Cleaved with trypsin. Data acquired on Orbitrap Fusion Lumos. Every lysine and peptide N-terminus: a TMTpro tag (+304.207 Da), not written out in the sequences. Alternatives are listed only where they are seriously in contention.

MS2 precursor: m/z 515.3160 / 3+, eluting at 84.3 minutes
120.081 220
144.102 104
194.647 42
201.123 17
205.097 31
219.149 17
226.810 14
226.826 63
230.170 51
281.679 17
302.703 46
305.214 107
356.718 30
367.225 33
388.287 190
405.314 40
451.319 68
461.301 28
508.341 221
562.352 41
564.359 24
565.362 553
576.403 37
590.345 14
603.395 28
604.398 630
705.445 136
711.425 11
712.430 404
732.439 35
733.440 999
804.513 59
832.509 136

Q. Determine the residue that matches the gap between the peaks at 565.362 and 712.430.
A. The match is phenylalanine (F): gap 147.068, residue mass 147.068.

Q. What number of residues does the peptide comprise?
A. It contains 8 residues.

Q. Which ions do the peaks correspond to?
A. 451.319: y1 +K | 565.362: y2 +N | 712.430: y3 +F | 356.718: y3(2+) | 604.398: b3 +TVV | 832.509: b5 +DL | 576.403: a3 | 804.513: a5 | 120.081: immonium F | 305.214: intact tag

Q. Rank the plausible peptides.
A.
1. TVVDLFNK [85%]

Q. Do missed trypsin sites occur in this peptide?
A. No, none.